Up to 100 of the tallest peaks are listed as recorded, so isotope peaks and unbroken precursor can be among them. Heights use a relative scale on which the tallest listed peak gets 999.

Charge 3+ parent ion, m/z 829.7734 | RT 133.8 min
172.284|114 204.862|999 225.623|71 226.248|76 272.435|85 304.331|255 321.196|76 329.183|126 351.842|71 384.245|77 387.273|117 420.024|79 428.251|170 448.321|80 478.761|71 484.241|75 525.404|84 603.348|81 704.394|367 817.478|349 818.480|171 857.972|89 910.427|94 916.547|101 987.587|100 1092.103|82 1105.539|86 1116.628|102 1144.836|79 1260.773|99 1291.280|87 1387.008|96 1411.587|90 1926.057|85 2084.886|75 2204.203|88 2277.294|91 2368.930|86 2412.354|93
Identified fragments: 704.394 = y6 | 817.478 = y7 | 818.480 = y7 iso1 | 428.251 = b5 | 329.183 = b4 | 387.273 = y3 | 1116.628 = y10 | 916.547 = y8 | 987.587 = y9 | 603.348 = y5
Best hit: GSALVILAEGAEEMEAVITTDVLR [0.90]
PTMs: none
Precursor error: +1.8 ppm
Share of listed intensity explained: 32%
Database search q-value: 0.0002
Order taken from the database: G1-L4, I6-M14, T20-D21, V22-R24

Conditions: Peptides were generated by digestion with trypsin. Source instrument: Q Exactive.